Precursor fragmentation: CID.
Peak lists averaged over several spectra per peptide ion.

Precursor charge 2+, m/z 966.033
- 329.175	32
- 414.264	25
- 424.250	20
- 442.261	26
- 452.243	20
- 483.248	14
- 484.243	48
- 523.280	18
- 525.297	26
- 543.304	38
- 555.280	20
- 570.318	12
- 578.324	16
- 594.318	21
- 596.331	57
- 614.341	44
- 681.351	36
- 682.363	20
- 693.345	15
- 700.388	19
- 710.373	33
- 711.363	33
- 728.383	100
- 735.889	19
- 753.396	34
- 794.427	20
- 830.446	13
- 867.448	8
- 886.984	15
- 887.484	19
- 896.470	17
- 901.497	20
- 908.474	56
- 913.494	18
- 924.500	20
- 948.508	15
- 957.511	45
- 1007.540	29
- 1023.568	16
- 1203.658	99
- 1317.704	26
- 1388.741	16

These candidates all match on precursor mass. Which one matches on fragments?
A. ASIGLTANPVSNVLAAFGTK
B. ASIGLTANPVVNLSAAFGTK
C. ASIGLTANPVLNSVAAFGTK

B; ASIGLTANPVVNLSAAFGTK.

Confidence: near certain, 99%
What each peak is:
* 329.18 = b4
* 414.26 = a5
* 424.25 = b5-H2O
* 442.26 = b5
* 452.24 = y4
* 523.28 = y5
* 525.30 = b6-H2O
* 543.30 = b6
* 594.32 = y6
* 596.33 = b7-H2O
* 614.34 = b7
* 681.35 = y7
* 682.36 = y7 13C
* 700.39 = a8
* 710.37 = b8-H2O
* 711.36 = b8-NH3
* 728.38 = b8
* 794.43 = y8
* 830.45 = y17++
* 886.98 = y18++
* 887.48 = y18++ 13C
* 908.47 = y9
* 924.50 = b10
* 957.51 = precursor-NH3++
* 1007.54 = y10
* 1023.57 = b11
* 1203.66 = y12
* 1317.70 = y13
* 1388.74 = y14